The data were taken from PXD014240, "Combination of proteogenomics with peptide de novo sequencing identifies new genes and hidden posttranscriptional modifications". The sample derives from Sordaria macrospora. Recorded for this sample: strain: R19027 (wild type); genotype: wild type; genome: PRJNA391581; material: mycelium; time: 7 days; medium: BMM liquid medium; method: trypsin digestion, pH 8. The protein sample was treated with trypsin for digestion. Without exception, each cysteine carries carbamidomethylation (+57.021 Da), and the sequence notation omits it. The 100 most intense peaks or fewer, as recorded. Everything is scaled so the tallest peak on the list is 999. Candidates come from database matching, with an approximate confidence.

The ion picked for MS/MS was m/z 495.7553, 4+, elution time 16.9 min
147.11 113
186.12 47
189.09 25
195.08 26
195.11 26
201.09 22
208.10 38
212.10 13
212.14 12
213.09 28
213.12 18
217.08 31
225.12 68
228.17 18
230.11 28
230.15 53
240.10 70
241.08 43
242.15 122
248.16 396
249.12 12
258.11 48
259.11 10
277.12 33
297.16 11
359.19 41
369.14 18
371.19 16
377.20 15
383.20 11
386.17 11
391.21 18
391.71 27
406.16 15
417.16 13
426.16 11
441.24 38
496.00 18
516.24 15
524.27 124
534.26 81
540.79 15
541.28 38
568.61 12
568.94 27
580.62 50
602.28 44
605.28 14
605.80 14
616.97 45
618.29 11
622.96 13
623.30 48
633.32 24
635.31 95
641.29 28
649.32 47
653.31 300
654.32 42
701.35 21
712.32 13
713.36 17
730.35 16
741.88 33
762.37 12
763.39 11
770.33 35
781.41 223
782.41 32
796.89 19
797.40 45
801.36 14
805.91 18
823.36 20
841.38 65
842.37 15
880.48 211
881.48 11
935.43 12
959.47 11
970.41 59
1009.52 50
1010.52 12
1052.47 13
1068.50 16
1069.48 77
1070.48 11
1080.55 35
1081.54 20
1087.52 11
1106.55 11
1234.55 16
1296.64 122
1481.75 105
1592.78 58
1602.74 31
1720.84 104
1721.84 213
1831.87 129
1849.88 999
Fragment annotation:
- 1849.88: y16-17
- 248.16: y2
- 653.31: y5
- 781.41: y6
- 1721.84: y15-18 13C
- 880.48: y7
- 524.27: y4
- 1296.64: y11
- 242.15: b2
- 147.11: y1
- 1481.75: y13
- 1720.84: y15-18
- 635.31: y5-18
- 534.26: int(KEFE)
- 240.10: int(QE-18)
- 225.12: b2-17
- 1592.78: y14-17
- 230.15: y2-18
- 1009.52: y8
- 258.11: int(QE)
- 186.12: int(GK)
- 654.32: y5 13C
- 359.19: y3-18
- 1080.55: y9
- 277.12: int(EF)
- 782.41: y6 13C
- 217.08: int(SE)
- 230.11: int(QE-28)
- 189.09: int(SE-28)
- 201.09: int(EA)
- 796.89: y14-17(2+)
- 391.21: y6(2+)
- 228.17: int(VK)
- 371.19: b3
- 540.79: y9(2+)
- 406.16: int(EFE)
- 377.20: y3
- 417.16: int(SEAE)
- 249.12: int(EF-28)
- 1010.52: y8 13C
- 881.48: y7 13C
- 386.17: int(QEQ)
- 259.11: int(EF-18)
Plausible peptides:
  LQEQGKSEAEVKEFETK | high, 99%
Modifications: none
Molecular formula: C85H138N22O32
Calculated mass: 1978.9848 Da
Precursor mass error: +3.7 ppm
Backbone bonds with an ion: 13 of 16
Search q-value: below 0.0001
From protein: Translationally-controlled tumor protein homolog (SMACR_08885, A0A8S9A393)
Protein's organism: Sordaria macrospora
Precursor neutral mass: 1978.992 Da